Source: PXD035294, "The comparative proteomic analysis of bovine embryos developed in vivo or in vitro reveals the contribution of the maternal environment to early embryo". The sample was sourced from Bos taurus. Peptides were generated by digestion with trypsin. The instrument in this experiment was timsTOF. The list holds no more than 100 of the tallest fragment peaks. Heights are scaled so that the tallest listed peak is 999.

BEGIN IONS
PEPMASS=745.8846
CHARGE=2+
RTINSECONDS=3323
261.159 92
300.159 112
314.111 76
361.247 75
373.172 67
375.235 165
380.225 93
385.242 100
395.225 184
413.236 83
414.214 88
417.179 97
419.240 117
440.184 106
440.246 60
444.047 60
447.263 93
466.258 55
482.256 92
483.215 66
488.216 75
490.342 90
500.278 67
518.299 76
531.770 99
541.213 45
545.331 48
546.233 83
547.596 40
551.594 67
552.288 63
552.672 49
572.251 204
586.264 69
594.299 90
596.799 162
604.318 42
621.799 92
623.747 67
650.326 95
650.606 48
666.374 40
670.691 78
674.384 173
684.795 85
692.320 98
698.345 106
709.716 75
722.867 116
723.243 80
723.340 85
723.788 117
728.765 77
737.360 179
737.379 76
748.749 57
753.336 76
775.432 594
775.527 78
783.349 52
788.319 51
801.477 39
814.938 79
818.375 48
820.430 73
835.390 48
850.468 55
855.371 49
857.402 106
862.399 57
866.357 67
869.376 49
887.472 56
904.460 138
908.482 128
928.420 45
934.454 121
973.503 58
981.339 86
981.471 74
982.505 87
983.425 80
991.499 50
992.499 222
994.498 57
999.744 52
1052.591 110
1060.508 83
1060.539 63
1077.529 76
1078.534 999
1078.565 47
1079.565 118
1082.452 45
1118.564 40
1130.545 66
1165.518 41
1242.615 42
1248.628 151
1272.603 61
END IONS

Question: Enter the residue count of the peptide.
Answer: 14 residues.

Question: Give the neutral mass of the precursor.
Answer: Multiplying (m/z − 1.00728) by 2 gives a neutral mass of 1489.755 Da.

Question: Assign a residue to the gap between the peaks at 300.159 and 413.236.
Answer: The match is leucine or isoleucine (L/I): gap 113.077, residue mass 113.084.

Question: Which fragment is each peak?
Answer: 300.159 -> b3, 375.235 -> y3, 385.242 -> a4, 395.225 -> b4-H2O, 413.236 -> b4, 482.256 -> b5-H2O, 500.278 -> b5, 545.331 -> y5, 674.384 -> y6, 698.345 -> b7-H2O, 737.379 -> p-NH3^2+, 775.432 -> y7, 904.460 -> y8, 928.420 -> b9-H2O, 973.503 -> y9-H2O, 991.499 -> y9, 1060.539 -> y10-H2O, 1078.534 -> y10, 1248.628 -> y12

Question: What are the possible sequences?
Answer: EIGLSSETEVALSR
Probability: 99%
Close rivals: n/a

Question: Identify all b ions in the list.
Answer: b3, b4 and b5.